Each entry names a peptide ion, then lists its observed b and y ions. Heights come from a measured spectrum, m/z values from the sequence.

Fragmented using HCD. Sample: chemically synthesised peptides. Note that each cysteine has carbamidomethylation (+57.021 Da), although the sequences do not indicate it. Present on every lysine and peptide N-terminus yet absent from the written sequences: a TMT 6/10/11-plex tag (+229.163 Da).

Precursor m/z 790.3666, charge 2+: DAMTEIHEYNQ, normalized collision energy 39
  147.076: 5% y1
  261.119: 4% y2
  345.197: 14% b1
  416.234: 16% b2
  514.258: 15% b7 2+
  547.275: 22% b3
  578.779: 8% b8 2+
  648.322: 23% b4
  690.284: 1% y5
  777.365: 100% b5
  890.449: 45% b6

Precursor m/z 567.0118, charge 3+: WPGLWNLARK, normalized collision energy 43
  302.211: 2% y3 2+
  358.753: 3% y4 2+
  376.276: 27% y1
  415.774: 2% y5 2+
  416.250: 45% b1
  508.814: 3% y6 2+
  532.377: 2% y2
  565.356: 3% y7 2+
  570.324: 17% b3
  593.867: 7% y8 2+
  603.414: 3% y3
  642.393: 100% y9 2+
  662.380: 2% b9 2+
  683.408: 27% b4
  716.498: 1% y4
  830.541: 3% y5
  869.487: 4% b5
  983.530: 5% b6
  1016.620: 4% y6
  1283.779: 7% y9

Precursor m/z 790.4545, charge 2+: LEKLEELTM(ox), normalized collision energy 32
  166.053: 9% y1
  267.101: 16% y2
  343.254: 9% b1
  380.185: 2% y3
  471.823: 9% b4 2+
  472.297: 9% b2
  536.344: 36% b5 2+
  600.866: 100% b6 2+
  657.408: 86% b7 2+
  707.932: 68% b8 2+
  829.555: 3% b3
  942.639: 3% b4
  1071.681: 4% b5
  1108.612: 2% y7
  1200.724: 8% b6
  1237.655: 2% y8
  1313.808: 6% b7
  1414.856: 2% b8

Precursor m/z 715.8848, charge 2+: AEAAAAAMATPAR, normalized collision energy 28
  175.119: 100% y1
  301.207: 41% b1
  343.209: 17% y3
  430.250: 60% b2
  501.287: 31% b3
  515.294: 10% y5
  572.324: 26% b4
  643.361: 30% b5
  646.334: 17% y6
  717.371: 52% y7
  785.435: 41% b7
  788.408: 23% y8
  916.476: 10% b8
  930.483: 25% y10
  987.513: 20% b9
  1001.520: 24% y11
  1088.561: 17% b10
  1130.562: 23% y12
  1256.651: 21% b12

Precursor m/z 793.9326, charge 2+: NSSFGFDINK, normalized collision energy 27
  344.213: 35% b1
  376.276: 39% y1
  431.245: 22% b2
  490.319: 36% y2
  518.277: 25% b3
  603.403: 100% y3
  665.346: 24% b4
  718.430: 19% y4
  722.367: 11% b5
  865.498: 10% y5
  869.435: 15% b6
  922.520: 30% y6
  984.462: 71% b7
  1069.588: 14% y7
  1097.547: 9% b8
  1156.620: 11% y8
  1211.589: 10% b9
  1243.652: 13% y9

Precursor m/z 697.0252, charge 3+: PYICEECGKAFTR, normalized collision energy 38
  175.119: 100% y1
  276.167: 15% y2
  327.223: 2% b1
  423.235: 15% y3
  426.269: 3% y5 2+
  454.779: 13% y6 2+
  490.286: 83% b2
  494.272: 21% y4
  534.795: 65% y7 2+
  599.316: 46% y8 2+
  603.370: 72% b3
  663.837: 10% y9 2+
  743.853: 32% y10 2+
  763.401: 24% b4
  798.402: 27% b9 2+
  800.395: 29% y11 2+
  833.920: 22% b10 2+
  851.530: 3% y5
  881.926: 18% y12 2+
  892.444: 29% b5
  907.455: 15% b11 2+
  908.552: 6% y6
  957.978: 31% b12 2+
  1021.486: 20% b6
  1068.582: 11% y7
  1181.517: 2% b7
  1197.625: 9% y8
  1326.667: 6% y9
  1486.698: 15% y10
  1599.782: 4% y11

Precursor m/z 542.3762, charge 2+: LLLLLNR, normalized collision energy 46
  175.119: 59% y1
  289.162: 9% y2
  343.254: 54% b1
  402.246: 9% y3
  456.338: 88% b2
  515.330: 10% y4
  569.422: 100% b3
  628.414: 10% y5
  682.506: 31% b4
  741.498: 14% y6
  795.591: 2% b5

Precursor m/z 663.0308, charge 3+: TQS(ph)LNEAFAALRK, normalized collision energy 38
  266.692: 4% y2 2+
  323.234: 5% y3 2+
  331.218: 40% b1
  358.753: 13% y4 2+
  376.276: 62% y1
  394.271: 13% y5 2+
  459.276: 33% b2
  467.805: 13% y6 2+
  503.324: 100% y7 2+
  532.377: 4% y2
  567.845: 15% y8 2+
  624.867: 39% y9 2+
  645.461: 5% y3
  681.409: 65% y10 2+
  764.908: 4% y11 2+
  787.535: 11% y5
  853.402: 6% b5
  934.604: 9% y6
  982.444: 5% b6
  1005.641: 6% y7
  1053.482: 8% b7
  1248.726: 5% y9

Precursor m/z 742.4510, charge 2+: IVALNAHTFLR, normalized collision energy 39
  175.119: 43% y1
  288.203: 7% y2
  343.254: 100% b1
  435.271: 8% y3
  442.323: 45% b2
  474.795: 22% b7 2+
  513.360: 40% b3
  525.319: 29% b8 2+
  536.319: 11% y4
  598.853: 5% b9 2+
  626.444: 21% b4
  655.395: 11% b10 2+
  673.378: 12% y5
  740.487: 36% b5
  744.415: 10% y6
  811.524: 49% b6
  858.458: 21% y7
  948.583: 9% b7
  971.542: 24% y8
  1042.579: 41% y9
  1049.630: 4% b8
  1141.648: 69% y10

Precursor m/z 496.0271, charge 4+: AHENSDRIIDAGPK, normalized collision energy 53
  219.637: 16% b2 2+
  237.168: 16% y2 2+
  284.158: 7% b3 2+
  301.207: 76% b1
  341.180: 9% b4 2+
  347.175: 5% b7 3+
  376.276: 100% y1
  384.696: 2% b5 2+
  438.266: 37% b2
  442.209: 5% b6 2+
  473.328: 22% y2
  520.260: 11% b7 2+
  530.350: 8% y3
  567.309: 7% b3
  576.802: 1% b8 2+
  601.387: 4% y4
  607.359: 2% y9 2+
  681.352: 4% b4
  690.857: 2% b10 2+
  716.414: 2% y5
  883.411: 5% b6

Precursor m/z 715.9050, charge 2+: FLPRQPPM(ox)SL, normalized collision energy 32
  377.239: 86% b1
  436.271: 29% b5 2+
  484.798: 14% b6 2+
  490.323: 100% b2
  533.324: 14% b7 2+
  560.275: 71% y5
  606.842: 29% b8 2+
  650.358: 14% b9 2+
  743.477: 29% b4
  871.535: 29% b5
  941.487: 29% y8
  1212.676: 14% b8

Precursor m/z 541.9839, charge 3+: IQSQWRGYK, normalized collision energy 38
  343.254: 32% b1
  376.276: 43% y1
  376.734: 5% y4 2+
  469.774: 8% y5 2+
  471.313: 35% b2
  514.796: 24% b6 2+
  533.803: 5% y6 2+
  539.339: 19% y2
  543.306: 5% b7 2+
  558.345: 24% b3
  577.319: 14% y7 2+
  596.361: 100% y3
  624.838: 5% b8 2+
  641.349: 46% y8 2+
  686.403: 51% b4
  872.483: 8% b5

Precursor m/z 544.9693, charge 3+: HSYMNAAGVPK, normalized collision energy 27
  237.168: 18% y2 2+
  309.166: 2% b3 2+
  374.686: 2% b4 2+
  376.276: 7% y1
  431.708: 28% b5 2+
  467.226: 42% b6 2+
  473.328: 100% y2
  502.745: 21% b7 2+
  531.255: 56% b8 2+
  572.397: 2% y3
  580.790: 3% b9 2+
  617.324: 2% b3
  629.418: 15% y4
  700.456: 5% y5
  748.365: 3% b4
  771.493: 1% y6
  862.408: 2% b5
  933.445: 2% b6
  1061.504: 8% b8
  1160.572: 3% b9